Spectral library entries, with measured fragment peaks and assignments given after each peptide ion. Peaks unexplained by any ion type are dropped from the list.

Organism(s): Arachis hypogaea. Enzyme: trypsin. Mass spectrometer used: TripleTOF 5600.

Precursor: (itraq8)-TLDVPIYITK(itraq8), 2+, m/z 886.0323
136.076: I = 20 Y immonium
451.326: I = 60 y1
491.350: I = 11 a2
501.337: I = 26 b2-H2O
519.340: I = 26 b2
552.377: I = 27 y2
616.353: I = 20 b3-H2O
634.382: I = 100 b3
665.441: I = 20 y3
733.451: I = 44 b4
828.530: I = 26 y4
877.028: I = 25 p-H2O^2
943.566: I = 16 b6
1038.669: I = 24 y6
1137.697: I = 35 y7
1219.731: I = 32 b8
1320.771: I = 13 b9
1365.841: I = 18 y9
Certainty: high

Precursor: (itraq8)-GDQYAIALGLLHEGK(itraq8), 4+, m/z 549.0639
136.077: I = 83 Y immonium
284.196: I = 5 LGL internal
305.212: I = 25 cleaved tag
355.233: I = 13 IALG internal
362.236: I = 21 b1
421.255: I = 4 GLLH internal
451.315: I = 13 y1
477.257: I = 67 b2
508.331: I = 26 y2
520.308: I = 4 y7-H2O^2
577.313: I = 14 a3
577.339: I = 5 y8-NH3^2
605.315: I = 100 b3
751.357: I = 5 b4-NH3
768.383: I = 8 b4
774.444: I = 43 y4
839.426: I = 21 b5
887.518: I = 3 y5
1057.641: I = 12 y7
1170.711: I = 9 y8
1241.748: I = 10 y9
1354.828: I = 7 y10
1425.860: I = 4 y11
Certainty: high

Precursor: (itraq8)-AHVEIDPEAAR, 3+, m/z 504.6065
110.073: I = 89 H immonium
112.087: I = 4 R-NH3 immonium
158.092: I = 10 y1-NH3
175.120: I = 23 y1
199.105: I = 6 PE-CO internal
227.100: I = 12 PE internal
229.117: I = 5 VE internal
229.129: I = 4 y2-NH3
257.156: I = 23 b2^2
298.140: I = 14 PEA internal
300.169: I = 6 y3-NH3
317.194: I = 13 y3
348.249: I = 5 a1
369.174: I = 2 PEAA internal
376.246: I = 92 b1
446.228: I = 3 y4
485.312: I = 5 a2
513.305: I = 31 b2
525.265: I = 2 y5-H2O
526.253: I = 8 y5-NH3
543.287: I = 100 y5
584.384: I = 4 a3
612.379: I = 4 b3
641.283: I = 2 y6-NH3
658.310: I = 8 y6
713.417: I = 2 a4
741.413: I = 15 b4
771.390: I = 7 y7
854.498: I = 3 b5
882.431: I = 4 y8-H2O
900.441: I = 9 y8
999.523: I = 2 y9
Certainty: high

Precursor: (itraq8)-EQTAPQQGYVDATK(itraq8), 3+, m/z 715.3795
136.077: I = 32 Y immonium
354.175: I = 18 PQQ internal
434.255: I = 36 b1
451.320: I = 25 y1
552.356: I = 22 y2
562.304: I = 18 b2
623.406: I = 25 y3
635.360: I = 13 a3
645.341: I = 18 b3-H2O
663.353: I = 33 b3
734.389: I = 100 b4
738.436: I = 35 y4
837.492: I = 39 y5
1087.588: I = 18 b7
1144.582: I = 23 b8
1168.595: I = 10 y8-NH3
1185.643: I = 6 y8
1307.661: I = 4 b9
1410.744: I = 6 y10
Certainty: high